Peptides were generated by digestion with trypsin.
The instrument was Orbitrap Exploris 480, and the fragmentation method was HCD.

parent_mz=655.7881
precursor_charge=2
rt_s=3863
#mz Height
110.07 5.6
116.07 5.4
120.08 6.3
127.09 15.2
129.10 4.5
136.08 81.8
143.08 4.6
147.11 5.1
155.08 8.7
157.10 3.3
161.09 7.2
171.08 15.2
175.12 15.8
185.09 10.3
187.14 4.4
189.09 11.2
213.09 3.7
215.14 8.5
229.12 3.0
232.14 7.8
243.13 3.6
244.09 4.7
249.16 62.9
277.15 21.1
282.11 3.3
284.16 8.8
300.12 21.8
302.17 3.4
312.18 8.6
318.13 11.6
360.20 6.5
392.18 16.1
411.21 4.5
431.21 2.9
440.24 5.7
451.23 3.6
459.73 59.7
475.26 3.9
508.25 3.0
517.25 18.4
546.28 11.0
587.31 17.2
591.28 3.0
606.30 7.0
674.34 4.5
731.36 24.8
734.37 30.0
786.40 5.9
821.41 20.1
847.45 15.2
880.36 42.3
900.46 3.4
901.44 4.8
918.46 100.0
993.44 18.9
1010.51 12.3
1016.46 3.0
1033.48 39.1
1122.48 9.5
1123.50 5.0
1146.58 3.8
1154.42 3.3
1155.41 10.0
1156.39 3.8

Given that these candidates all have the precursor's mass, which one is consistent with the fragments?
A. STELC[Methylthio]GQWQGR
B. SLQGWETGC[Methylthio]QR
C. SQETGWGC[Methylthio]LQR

A

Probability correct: 0.99
Annotation: a(2)+ 161.09; b(2)-H2O+ 171.08; y(1)+ 175.12; b(2)+ 189.09; y(2)+ 232.14; b(3)-H2O+ 300.12; b(3)+ 318.13; y(3)+ 360.20; b(4)+ 431.21; y(4)+ 546.28; y(5)+ 674.34; y(6)+ 731.36; y(7)+ 880.36; y(8)+ 993.44; y(9)+ 1122.48
Another precursor seems to contribute: YLDPSFFQHR (2+), giving b(2)+ 277.15; y(2)+ 312.18; b(3)+ 392.18; y(3)+ 440.24; y(4)+ 587.31; y(6)+ 821.41; y(7)+ 918.46; y(8)+ 1033.48; y(9)+ 1146.58